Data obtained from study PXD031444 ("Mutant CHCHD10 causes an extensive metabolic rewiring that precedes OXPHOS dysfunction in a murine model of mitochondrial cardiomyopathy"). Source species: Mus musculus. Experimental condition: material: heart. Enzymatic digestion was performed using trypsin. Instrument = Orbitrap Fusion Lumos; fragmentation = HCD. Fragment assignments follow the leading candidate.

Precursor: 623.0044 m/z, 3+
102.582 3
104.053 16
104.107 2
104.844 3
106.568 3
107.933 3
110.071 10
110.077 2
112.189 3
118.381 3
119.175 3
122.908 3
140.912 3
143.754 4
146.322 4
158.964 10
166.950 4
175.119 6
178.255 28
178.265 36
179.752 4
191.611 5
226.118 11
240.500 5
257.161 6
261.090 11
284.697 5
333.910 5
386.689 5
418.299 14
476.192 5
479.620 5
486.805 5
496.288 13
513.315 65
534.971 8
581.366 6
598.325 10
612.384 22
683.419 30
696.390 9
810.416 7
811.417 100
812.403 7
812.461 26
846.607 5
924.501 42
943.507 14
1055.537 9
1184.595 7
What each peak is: {"175.119": "y1+", "513.315": "y4+", "257.161": "y4++", "612.384": "y5+", "683.419": "y6+", "812.461": "y7+", "943.507": "y8+", "418.299": "b1+", "581.366": "b2+", "696.390": "b3+", "811.417": "b4+", "924.501": "b5+", "1055.537": "b6+", "1184.595": "b7+", "496.288": "y4-NH3+", "226.118": "int. PQ", "261.090": "int. ME", "104.053": "immonium M"}
Likeliest peptide: [TMTpro]-LYDDIMEAVPQLR, 99%
Molecular formula: C77[13C]7H136N18[15N]2O25S
Calculated mass: 1865.9882 Da
Mass error: +1.7 ppm
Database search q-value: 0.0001
Protein match: Probable proline--tRNA ligase, mitochondrial (Pars2, Q8CFI5)
Protein's organism: Mus musculus
Measured neutral mass: 1865.991 Da